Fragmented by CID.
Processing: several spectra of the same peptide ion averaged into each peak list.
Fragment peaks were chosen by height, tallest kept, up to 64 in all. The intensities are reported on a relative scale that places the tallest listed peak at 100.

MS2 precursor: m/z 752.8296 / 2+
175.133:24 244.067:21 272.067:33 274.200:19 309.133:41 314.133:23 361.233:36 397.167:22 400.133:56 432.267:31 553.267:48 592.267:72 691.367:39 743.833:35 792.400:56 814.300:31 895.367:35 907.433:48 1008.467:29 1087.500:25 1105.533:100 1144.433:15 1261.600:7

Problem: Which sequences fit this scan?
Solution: Q[Gln->pyro-Glu]C[Carbamidomethyl]QPTDTVC[Carbamidomethyl]ASVR
Estimated probability: 99%

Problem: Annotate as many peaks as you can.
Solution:
244.067	a2
272.067	b2
314.133	int(PTD)
361.233	y3
400.133	b3
432.267	y4
553.267	y10^2+
592.267	y5
691.367	y6
743.833	precursor-H2O^2+
792.400	y7
814.300	b7
895.367	b8-H2O
907.433	y8
1008.467	y9
1087.500	y10-H2O
1105.533	y10
1144.433	b10

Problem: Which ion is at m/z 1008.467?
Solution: The ion y9 accounts for m/z 1008.467: the last 9 residues (TDTVCASVR), charge 1+.

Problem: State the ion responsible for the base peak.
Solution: m/z 1105.533 is assigned as y10, that is, the last 10 residues (PTDTVCASVR), charge 1+.